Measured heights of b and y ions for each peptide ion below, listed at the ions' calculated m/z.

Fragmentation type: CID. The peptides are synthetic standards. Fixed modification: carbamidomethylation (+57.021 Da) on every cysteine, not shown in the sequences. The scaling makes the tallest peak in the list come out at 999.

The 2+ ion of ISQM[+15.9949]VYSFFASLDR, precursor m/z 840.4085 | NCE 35
290.1459 37 y2
329.1819 16 b3
403.2299 65 y3
428.2216 3 y7(2+)
476.2173 66 b4
490.2620 273 y4
553.2693 3 y9(2+)
561.2991 252 y5
575.2858 135 b5
602.8035 3 y10(2+)
676.3212 24 y11(2+)
708.3675 347 y6
738.3491 110 b6
740.3505 219 y12(2+)
783.8665 101 y13(2+)
825.3811 25 b7
855.4359 262 y7
942.4680 607 y8
972.4495 75 b8
1105.5312 999 y9
1119.5179 74 b9
1190.5551 96 b10
1204.5997 251 y10
1277.5870 21 b11
1351.6351 147 y11
1390.6711 13 b12
1479.6937 6 y12
1505.6981 22 b13
1566.7257 5 y13

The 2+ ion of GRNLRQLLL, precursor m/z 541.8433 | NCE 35
214.1299 113 b2
221.1321 21 b4(2+)
245.1860 222 y2
299.1826 196 b5(2+)
328.1728 114 b3
358.2700 36 y3
363.2119 288 b6(2+)
378.2605 12 y6(2+)
419.7539 418 b7(2+)
435.2820 49 y7(2+)
441.2568 197 b4
476.2960 999 b8(2+)
513.3326 629 y8(2+)
597.3580 222 b5
642.4297 96 y5
725.4165 18 b6
755.5138 205 y6
838.5006 108 b7
869.5567 355 y7
951.5847 66 b8

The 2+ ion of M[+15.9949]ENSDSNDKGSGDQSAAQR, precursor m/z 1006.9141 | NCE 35
374.2146 35 y3
593.1872 46 b5
660.3423 349 y6
667.3082 20 y13(2+)
775.3693 34 y7
811.8537 131 y16(2+)
832.3907 39 y8
909.2891 123 b8
919.4228 77 y9
919.8583 77 b18(2+)
933.3964 83 y18(2+)
976.4443 999 y10
1037.3840 26 b9
1104.5392 227 y11
1333.6091 51 y13
1353.4860 228 b13
1420.6411 81 y14
1535.6681 34 y15
1568.5765 16 b15

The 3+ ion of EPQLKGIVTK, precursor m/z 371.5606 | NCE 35
124.5839 1 y2(2+)
147.1128 14 y1
174.1181 93 y3(2+)
227.1026 8 b2
230.6601 34 y4(2+)
248.1605 64 y2
259.1708 67 y5(2+)
323.2183 402 y6(2+)
327.1845 7 b6(2+)
347.2289 999 y3
355.1612 7 b3
379.7604 494 y7(2+)
433.2607 7 b8(2+)
443.7896 64 y8(2+)
460.3130 58 y4
492.3160 8 y9(2+)
517.3344 168 y5
596.3402 1 b5
645.4294 1 y6

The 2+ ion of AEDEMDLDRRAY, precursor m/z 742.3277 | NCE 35
253.1183 13 y2
316.1139 95 b3
397.2194 339 y6(2+)
409.2194 119 y3
445.1565 61 b4
454.7329 36 y7(2+)
520.2531 274 y8(2+)
538.2217 4 b9(2+)
565.3205 999 y4
576.1970 237 b5
584.7744 838 y9(2+)
616.2722 169 b10(2+)
642.2879 613 y10(2+)
651.7908 75 b11(2+)
680.3475 14 y5
691.2239 130 b6
706.8091 26 y11(2+)
793.4315 110 y6
804.3080 46 b7
908.4584 11 y7
919.3350 172 b8
1039.4989 9 y8
1075.4360 30 b9
1168.5415 2 y9
1283.5685 2 y10

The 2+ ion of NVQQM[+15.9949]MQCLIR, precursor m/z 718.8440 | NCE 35
214.1186 22 b2
288.2030 55 y2
342.1772 59 b3
345.1918 999 y5(2+)
401.2871 61 y3
470.2358 26 b4
484.2297 12 y7(2+)
548.2590 15 y8(2+)
561.3177 203 y4
612.2883 396 y9(2+)
617.2712 75 b5
661.8225 125 y10(2+)
689.3763 173 y5
748.3116 37 b6
820.4168 116 y6
876.3702 97 b7
967.4522 149 y7
1036.4009 37 b8
1095.5107 177 y8
1149.4850 72 b9
1223.5693 100 y9
1262.5690 235 b10

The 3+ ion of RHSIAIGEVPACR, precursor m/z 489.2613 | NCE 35
168.0784 1 y2(2+)
175.1190 5 y1
191.1033 1 b3(2+)
247.6453 4 b4(2+)
252.1234 174 y4(2+)
283.1639 19 b5(2+)
294.1673 15 b2
301.6576 50 y5(2+)
335.1496 13 y2
339.7059 70 b6(2+)
366.1789 10 y6(2+)
368.2166 77 b7(2+)
381.1993 4 b3
394.6896 34 y7(2+)
406.1867 40 y3
432.7379 625 b8(2+)
451.2317 45 y8(2+)
482.2722 873 b9(2+)
494.2834 10 b4
503.2395 999 y4
530.7985 11 b10(2+)
543.2922 3 y10(2+)
565.3205 81 b5
566.3171 32 b11(2+)
586.8082 3 y11(2+)
602.3079 77 y5
646.3324 14 b12(2+)
655.3377 1 y12(2+)
678.4045 101 b6
731.3505 43 y6
735.4260 19 b7
788.3719 81 y7
864.4686 108 b8
901.4560 4 y8
963.5370 79 b9
972.4931 2 y9

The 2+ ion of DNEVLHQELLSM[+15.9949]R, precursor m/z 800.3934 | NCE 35
230.0771 36 b2
322.1544 35 y2
354.6692 7 b6(2+)
359.1198 258 b3
409.1864 228 y3
446.7315 3 y7(2+)
458.1881 310 b4
483.2198 107 b8(2+)
515.2609 253 y8(2+)
522.2704 202 y4
539.7618 68 b9(2+)
571.2722 321 b5
571.8030 321 y9(2+)
596.3038 18 b10(2+)
621.3372 315 y10(2+)
635.3545 209 y5
639.8199 3 b11(2+)
685.8585 90 y11(2+)
708.3311 395 b6
713.3376 12 b12(2+)
742.8799 999 y12(2+)
764.3971 332 y6
836.3897 214 b7
892.4557 619 y7
965.4323 569 b8
1029.5146 915 y8
1078.5164 430 b9
1142.5986 501 y9
1191.6005 330 b10
1241.6671 63 y10
1278.6324 35 b11
1370.7097 6 y11
1425.6678 50 b12
1484.7526 2 y12

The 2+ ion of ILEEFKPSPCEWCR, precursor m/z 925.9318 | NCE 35
335.1496 5 y2
356.2180 12 b3
472.7580 1 b8(2+)
485.2606 44 b4
497.6971 1 y7(2+)
521.2289 40 y3
521.2844 40 b9(2+)
546.2235 11 y8(2+)
601.2997 4 b10(2+)
610.2710 32 y9(2+)
632.3290 56 b5
650.2715 9 y4
683.8052 24 y10(2+)
748.3265 29 y11(2+)
758.8607 1 b12(2+)
760.4240 22 b6
810.3022 6 y5
812.8478 53 y12(2+)
838.8760 1 b13(2+)
857.4767 16 b7
869.3898 25 y13(2+)
907.3549 93 y6
944.5088 14 b8
994.3870 43 y7
1041.5615 1 b9
1091.4397 999 y8
1201.5922 7 b10
1219.5347 113 y9
1330.6348 20 b11
1366.6031 46 y10
1495.6456 10 y11
1516.7141 5 b12
1624.6882 6 y12
1676.7448 5 b13